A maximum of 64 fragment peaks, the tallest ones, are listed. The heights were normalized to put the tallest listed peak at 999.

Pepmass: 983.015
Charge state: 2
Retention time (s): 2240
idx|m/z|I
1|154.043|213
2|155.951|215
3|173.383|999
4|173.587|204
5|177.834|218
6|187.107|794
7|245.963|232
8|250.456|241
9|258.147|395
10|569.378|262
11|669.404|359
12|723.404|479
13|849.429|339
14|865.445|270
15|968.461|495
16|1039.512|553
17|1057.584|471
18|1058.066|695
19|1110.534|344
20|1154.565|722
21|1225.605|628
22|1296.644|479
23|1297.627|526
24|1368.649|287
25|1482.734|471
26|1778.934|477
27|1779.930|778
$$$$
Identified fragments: 187.11 is y2 +PA, 1154.57 is y12, 1225.61 is y13 +A, 1296.64 is y14 +A, 258.15 is b3 +AVS, 669.40 is b7, 1778.93 is b19, 723.40 is b8-17, 1779.93 is b19 M+1
Proposed sequence: AVSLLNAAAGNGIAHTM(+15.99)VAPA [85%]
Modified residues: oxidation on M17
Chemical formula: C84H141N25O27S
Share of listed intensity explained: 42%
Cleavages seen: 5 of 20
Species: Ferrimicrobium acidiphilum
Residues whose order the peaks leave open: A1-S3, L4-A7, G10-A19, P20-A21

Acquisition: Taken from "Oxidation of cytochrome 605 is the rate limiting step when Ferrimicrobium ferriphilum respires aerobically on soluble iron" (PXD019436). The sample under study is from Ferrimicrobium acidiphilum DSM 19497. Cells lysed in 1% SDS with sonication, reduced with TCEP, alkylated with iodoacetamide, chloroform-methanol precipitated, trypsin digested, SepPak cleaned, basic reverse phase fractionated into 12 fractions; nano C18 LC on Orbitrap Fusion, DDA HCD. The sample: strain: DSM 19497; material: cells. Digested with trypsin. The spectra come from Orbitrap Fusion, and fragmentation was by HCD.